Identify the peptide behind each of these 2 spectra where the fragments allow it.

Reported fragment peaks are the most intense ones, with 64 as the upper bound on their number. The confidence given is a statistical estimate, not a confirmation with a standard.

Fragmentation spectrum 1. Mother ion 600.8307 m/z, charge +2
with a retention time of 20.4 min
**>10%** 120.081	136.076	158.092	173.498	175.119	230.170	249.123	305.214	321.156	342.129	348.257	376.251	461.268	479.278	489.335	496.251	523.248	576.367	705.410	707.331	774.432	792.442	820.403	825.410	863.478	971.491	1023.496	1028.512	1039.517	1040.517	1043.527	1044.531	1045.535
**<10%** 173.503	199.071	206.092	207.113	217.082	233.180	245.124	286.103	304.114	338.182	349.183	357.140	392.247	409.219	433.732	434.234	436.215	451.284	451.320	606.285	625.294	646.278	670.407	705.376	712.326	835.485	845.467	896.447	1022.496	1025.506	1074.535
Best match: (+304.21)-ALSESAYR
Match confidence: 60%
Competing matches: (+304.21)-ALSESYAR 15%; none of these 25%
Two adjacent residues could be the other way round.
Peak assignments for the first candidate:
* 136.08 = Y immonium
* 158.09 = y1-NH3
* 175.12 = y1
* 286.10 = int. SES-H2O
* 304.11 = int. SES
* 305.21 = tag ion
* 321.16 = y2-NH3
* 338.18 = y2
* 348.26 = a1
* 376.25 = b1
* 409.22 = y3
* 489.34 = b2
* 496.25 = y4
* 576.37 = b3
* 625.29 = y5
* 705.41 = b4
* 712.33 = y6
* 774.43 = b5-H2O
* 792.44 = b5
* 825.41 = y7
* 835.49 = a6
* 845.47 = b6-H2O
* 863.48 = b6

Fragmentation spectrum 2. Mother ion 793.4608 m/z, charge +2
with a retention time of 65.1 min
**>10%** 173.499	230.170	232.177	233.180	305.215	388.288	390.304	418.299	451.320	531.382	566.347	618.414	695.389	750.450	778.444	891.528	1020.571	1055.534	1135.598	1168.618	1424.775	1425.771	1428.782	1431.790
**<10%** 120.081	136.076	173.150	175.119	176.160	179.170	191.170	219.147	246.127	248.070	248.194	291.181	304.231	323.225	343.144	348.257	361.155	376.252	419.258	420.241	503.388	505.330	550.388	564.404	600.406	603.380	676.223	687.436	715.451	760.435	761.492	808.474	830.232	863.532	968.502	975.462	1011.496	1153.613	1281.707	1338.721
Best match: (+304.21)-ISIC(+57.02)IEDK(+304.21)
Match confidence: 55%
Competing matches: (+304.21)-ISIC(+57.02)EIDK(+304.21) 15%; none of these 30%
Two adjacent residues could be the other way round.
Peak assignments for the first candidate:
* 305.22 = tag ion
* 343.14 = int. SIC(+57.02)-H2O
* 361.16 = int. SIC(+57.02)
* 390.30 = a1
* 418.30 = b1
* 451.32 = y1
* 505.33 = b2
* 566.35 = y2
* 600.41 = b3-H2O
* 618.41 = b3
* 695.39 = y3
* 750.45 = a4
* 760.44 = b4-H2O
* 778.44 = b4
* 808.47 = y4
* 863.53 = a5
* 891.53 = b5
* 968.50 = y5
* 1020.57 = b6
* 1135.60 = b7
* 1168.62 = y7

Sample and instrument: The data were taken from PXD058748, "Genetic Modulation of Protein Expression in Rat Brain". Sample from Rattus norvegicus. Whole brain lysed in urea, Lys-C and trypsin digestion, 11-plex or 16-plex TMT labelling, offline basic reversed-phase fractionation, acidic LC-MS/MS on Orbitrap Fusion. The sample: material: whole brain. For digestion, trypsin was used. The instrument was Orbitrap Fusion, and the fragmentation method was HCD.